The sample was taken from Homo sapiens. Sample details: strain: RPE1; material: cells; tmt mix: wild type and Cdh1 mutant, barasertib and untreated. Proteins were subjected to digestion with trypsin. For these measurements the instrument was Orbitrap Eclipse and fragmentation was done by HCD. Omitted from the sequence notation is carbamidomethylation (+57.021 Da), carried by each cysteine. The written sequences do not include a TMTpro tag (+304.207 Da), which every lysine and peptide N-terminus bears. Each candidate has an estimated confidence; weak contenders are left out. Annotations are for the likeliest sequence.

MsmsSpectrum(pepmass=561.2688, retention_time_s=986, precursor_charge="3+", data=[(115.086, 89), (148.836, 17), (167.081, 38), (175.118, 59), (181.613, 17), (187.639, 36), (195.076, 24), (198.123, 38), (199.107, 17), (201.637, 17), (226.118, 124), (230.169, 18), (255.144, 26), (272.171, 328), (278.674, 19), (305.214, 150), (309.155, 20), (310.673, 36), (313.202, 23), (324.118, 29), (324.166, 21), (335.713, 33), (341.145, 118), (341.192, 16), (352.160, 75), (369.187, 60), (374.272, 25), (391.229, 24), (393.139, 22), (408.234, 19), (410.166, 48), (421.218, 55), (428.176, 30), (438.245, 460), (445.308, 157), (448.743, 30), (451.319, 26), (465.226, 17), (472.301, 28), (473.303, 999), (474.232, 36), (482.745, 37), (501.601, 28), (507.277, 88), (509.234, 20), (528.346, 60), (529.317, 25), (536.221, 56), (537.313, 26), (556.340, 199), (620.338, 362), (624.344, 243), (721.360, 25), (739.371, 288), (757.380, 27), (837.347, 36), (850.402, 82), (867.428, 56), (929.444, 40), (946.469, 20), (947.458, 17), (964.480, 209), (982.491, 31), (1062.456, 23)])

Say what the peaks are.
175.118 is y1+ +R, 272.171 is y2+ +P, 536.221 is y4+ +PS(+79.97), 837.347 is y7+ +DSV, 1062.456 is y9+ +PQ, 473.303 is b2+ +PA, 620.338 is b3+ +M(+15.99), 255.144 is y2-NH3+, 341.192 is y3-H3PO4+, 438.245 is y4-H3PO4+, 537.313 is y5-H3PO4+, 624.344 is y6-H3PO4+, 739.371 is y7-H3PO4+, 867.428 is y8-H3PO4+, 964.480 is y9-H3PO4+, 482.745 is y9-H3PO4++, 556.340 is b3-CH4SO+, 374.272 is a1+, 445.308 is a2+, 198.123 is int(PQ-CO), 226.118 is int(PQ), 341.145 is int(PQD), 428.176 is int(PQDS), 305.214 is tag ion

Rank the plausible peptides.
  PAM(+15.99)PQDSVPS(+79.97)PR (confidence 0.99)

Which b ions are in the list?
b2 and b3.

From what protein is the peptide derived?
ATP-citrate synthase (ACLY, P53396), residues 472 to 483.

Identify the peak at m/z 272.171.
m/z 272.171 corresponds to y2+, i.e. the last 2 residues (PR), charge 1+.